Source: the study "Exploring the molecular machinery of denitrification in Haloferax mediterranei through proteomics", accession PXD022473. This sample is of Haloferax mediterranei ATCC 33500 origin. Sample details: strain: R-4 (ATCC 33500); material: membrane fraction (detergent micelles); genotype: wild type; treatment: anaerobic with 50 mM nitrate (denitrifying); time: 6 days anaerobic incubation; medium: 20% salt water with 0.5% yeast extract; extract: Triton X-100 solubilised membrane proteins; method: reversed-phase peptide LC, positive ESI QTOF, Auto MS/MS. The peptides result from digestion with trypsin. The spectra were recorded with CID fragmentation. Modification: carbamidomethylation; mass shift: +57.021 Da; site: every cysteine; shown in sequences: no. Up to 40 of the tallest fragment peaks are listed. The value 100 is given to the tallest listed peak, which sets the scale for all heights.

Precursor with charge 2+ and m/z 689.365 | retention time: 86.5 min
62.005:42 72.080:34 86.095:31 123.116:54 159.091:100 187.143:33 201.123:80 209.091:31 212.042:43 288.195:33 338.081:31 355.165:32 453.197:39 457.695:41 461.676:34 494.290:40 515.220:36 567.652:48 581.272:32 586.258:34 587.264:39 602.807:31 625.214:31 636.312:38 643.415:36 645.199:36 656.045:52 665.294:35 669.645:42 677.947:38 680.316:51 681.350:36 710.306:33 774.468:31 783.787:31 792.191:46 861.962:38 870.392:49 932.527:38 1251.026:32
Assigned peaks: 643.42 is y5; 774.47 is y6 +M; 932.53 is y8 +SA; 515.22 is b5-H2O; 586.26 is b6-H2O; 86.10 is L/I immonium; 159.09 is W immonium
Plausible peptides:
#1 SATWSAMAK(+43.01)ILR	40%